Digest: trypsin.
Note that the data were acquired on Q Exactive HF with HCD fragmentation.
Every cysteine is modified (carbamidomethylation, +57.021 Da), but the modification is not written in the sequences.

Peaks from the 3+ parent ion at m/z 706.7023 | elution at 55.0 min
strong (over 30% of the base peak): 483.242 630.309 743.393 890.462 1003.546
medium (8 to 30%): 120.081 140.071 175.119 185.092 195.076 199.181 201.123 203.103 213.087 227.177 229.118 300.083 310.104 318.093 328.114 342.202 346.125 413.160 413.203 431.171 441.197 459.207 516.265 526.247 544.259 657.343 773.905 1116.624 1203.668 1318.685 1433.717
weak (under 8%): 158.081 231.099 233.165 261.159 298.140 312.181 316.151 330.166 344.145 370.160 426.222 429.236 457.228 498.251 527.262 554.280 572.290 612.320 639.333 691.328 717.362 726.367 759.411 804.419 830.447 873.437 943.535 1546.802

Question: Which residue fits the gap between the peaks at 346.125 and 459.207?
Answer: The gap is 113.082, which matches leucine or isoleucine (L/I), residue mass 113.084.

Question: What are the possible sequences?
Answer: ETDLLLDDSLLFLFGNHR [99%]

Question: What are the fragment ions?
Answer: immonium F at 120.081, y1 at 175.119, int. LL-CO at 199.181, int. SL at 201.123, a2 at 203.103, b2-H2O at 213.087, int. LL at 227.177, int. DL at 229.118, b2 at 231.099, int. LF-CO at 233.165, int. LF at 261.159, int. DSL-H2O at 298.140, int. DDS-H2O at 300.083, y2 at 312.181, int. DSL at 316.151, int. DDS at 318.093, b3-H2O at 328.114, int. TDL at 330.166, int. DLL at 342.202, int. LDD at 344.145, b3 at 346.125, y3 at 426.222, int. DSLL at 429.236, b4-H2O at 441.197, int. LLDD at 457.228, b4 at 459.207, y4 at 483.242, b5-H2O at 554.280, b5 at 572.290, y5 at 630.309, y12²⁺ at 717.362, y6-NH3 at 726.367, y6 at 743.393, y13²⁺ at 773.905, y14²⁺ at 830.447, y7-NH3 at 873.437, y7 at 890.462, y8 at 1003.546, y9 at 1116.624, y10 at 1203.668, y11 at 1318.685, y12 at 1433.717, y13 at 1546.802

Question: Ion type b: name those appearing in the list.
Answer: b2, b3, b4 and b5.

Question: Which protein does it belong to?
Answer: Peroxiredoxin-5, mitochondrial (PRDX5, Q9BGI1), residues 165 to 182.

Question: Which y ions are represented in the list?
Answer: y1, y2, y3, y4, y5, y6, y7, y8, y9, y10, y11, y12, y13 and y14.

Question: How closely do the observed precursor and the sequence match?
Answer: Theory gives m/z 706.7004; the error is then +2.7 ppm.